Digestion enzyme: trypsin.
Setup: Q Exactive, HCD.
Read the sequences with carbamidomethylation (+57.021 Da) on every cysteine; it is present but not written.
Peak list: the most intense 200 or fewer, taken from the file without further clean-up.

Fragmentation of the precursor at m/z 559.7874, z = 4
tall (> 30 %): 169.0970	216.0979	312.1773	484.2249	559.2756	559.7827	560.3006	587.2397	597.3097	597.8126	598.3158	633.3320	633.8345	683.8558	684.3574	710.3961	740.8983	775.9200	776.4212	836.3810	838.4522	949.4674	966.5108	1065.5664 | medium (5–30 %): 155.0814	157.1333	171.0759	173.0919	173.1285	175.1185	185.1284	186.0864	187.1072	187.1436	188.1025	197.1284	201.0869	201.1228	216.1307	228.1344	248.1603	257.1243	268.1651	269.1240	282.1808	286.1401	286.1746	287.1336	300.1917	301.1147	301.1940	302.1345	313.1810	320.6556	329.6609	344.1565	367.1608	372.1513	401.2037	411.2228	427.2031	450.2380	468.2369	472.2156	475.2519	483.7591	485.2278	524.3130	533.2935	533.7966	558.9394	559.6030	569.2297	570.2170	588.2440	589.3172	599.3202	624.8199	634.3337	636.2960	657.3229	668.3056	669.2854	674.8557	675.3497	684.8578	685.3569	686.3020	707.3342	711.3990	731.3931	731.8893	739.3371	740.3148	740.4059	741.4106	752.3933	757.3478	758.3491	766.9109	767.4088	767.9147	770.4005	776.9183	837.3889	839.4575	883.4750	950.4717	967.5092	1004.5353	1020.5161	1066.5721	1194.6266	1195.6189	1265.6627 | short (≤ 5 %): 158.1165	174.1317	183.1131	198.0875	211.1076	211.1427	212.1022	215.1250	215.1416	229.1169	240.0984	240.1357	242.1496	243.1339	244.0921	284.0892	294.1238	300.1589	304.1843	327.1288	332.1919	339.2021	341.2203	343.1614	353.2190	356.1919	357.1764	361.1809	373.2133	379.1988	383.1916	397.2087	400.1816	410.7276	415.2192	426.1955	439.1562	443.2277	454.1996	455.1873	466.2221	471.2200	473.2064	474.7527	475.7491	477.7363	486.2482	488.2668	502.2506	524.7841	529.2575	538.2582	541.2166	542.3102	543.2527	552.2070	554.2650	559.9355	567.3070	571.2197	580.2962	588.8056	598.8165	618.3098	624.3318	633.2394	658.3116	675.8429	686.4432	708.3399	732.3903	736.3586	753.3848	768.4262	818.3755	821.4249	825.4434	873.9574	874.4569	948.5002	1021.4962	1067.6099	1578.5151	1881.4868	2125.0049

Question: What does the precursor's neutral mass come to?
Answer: Neutral mass: 2235.120 Da; formula: (m/z − 1.00728) × 4.

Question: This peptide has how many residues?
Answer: 21 amino acid residues.

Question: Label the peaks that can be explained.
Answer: 175.1185 (y1), 312.1773 (y2), 427.2031 (y3), 484.2249 (y4), 597.3097 (y5), 710.3961 (y6), 838.4522 (y7), 966.5108 (y8), 483.7591 (y8++), 1065.5664 (y9), 533.2935 (y9++), 1194.6266 (y10), 1265.6627 (y11), 633.3320 (y11++), 683.8558 (y12++), 740.4059 (y13++), 775.9200 (y14++), 825.4434 (y15++), 216.0979 (b2), 287.1336 (b3), 344.1565 (b4), 472.2156 (b5), 587.2397 (b6), 686.3020 (b7), 757.3478 (b8), 466.2221 (y4-H2O), 821.4249 (y7-NH3), 410.7276 (y7-H2O++), 411.2228 (y7-NH3++), 948.5002 (y8-H2O), 474.7527 (y8-H2O++), 475.2519 (y8-NH3++), 524.7841 (y9-NH3++), 588.8056 (y10-H2O++), 624.3318 (y11-H2O++), 624.8199 (y11-NH3++), 674.8557 (y12-H2O++), 675.3497 (y12-NH3++), 731.3931 (y13-H2O++), 766.9109 (y14-H2O++), 873.9574 (y16-H2O++), 198.0875 (b2-H2O), 269.1240 (b3-H2O), 327.1288 (b4-NH3), 454.1996 (b5-H2O), 455.1873 (b5-NH3), 569.2297 (b6-H2O), 570.2170 (b6-NH3), 668.3056 (b7-H2O), 669.2854 (b7-NH3), 739.3371 (b8-H2O), 740.3148 (b8-NH3), 188.1025 (a2), 658.3116 (a7), 155.0814 (internal-TA-H2O), 157.1333 (internal-AL-CO), 173.0919 (internal-TA), 185.1284 (internal-AL), 186.0864 (internal-GQ), 201.0869 (internal-AE), 201.1228 (internal-EV-CO), 211.1076 (internal-EV-H2O), 228.1344 (internal-VQ), 229.1169 (internal-EV), 242.1496 (internal-QL), 244.0921 (internal-QD), 257.1243 (internal-QQ), 268.1651 (internal-ALT-H2O), 286.1401 (internal-DVA), 286.1746 (internal-ALT), 301.1147 (internal-GQD), 302.1345 (internal-TAE), 343.1614 (internal-QDV), 356.1919 (internal-VQQ), 357.1764 (internal-EVQ), 372.1513 (internal-AGQD), 400.1816 (internal-GQDV), 401.2037 (internal-TAEV), 415.2192 (internal-LTAE), 313.1810 (y2 iso1), 475.7491 (y8-NH3++ iso1), 485.2278 (y4 iso1), 533.7966 (y9++ iso1), 571.2197 (b6-NH3 iso1), 588.2440 (b6 iso1), 598.3158 (y5 iso1), 599.3202 (y5 iso2), 633.8345 (y11++ iso1), 634.3337 (y11++ iso2), 684.3574 (y12++ iso1), 684.8578 (y12++ iso2), 685.3569 (y12++ iso3), 711.3990 (y6 iso1), 731.8893 (y13-H2O++ iso1), 732.3903 (y13-H2O++ iso2), 758.3491 (b8 iso1), 767.4088 (y14-H2O++ iso1), 776.4212 (y14++ iso1), 776.9183 (y14++ iso2), 839.4575 (y7 iso1), 874.4569 (y16-H2O++ iso1), 967.5092 (y8 iso1), 1066.5721 (y9 iso1)

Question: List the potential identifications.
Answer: NTAGQDVALTAEVQQLLGDHR
Probability correct: 99%

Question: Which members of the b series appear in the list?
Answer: b2, b3, b4, b5, b6, b7 and b8.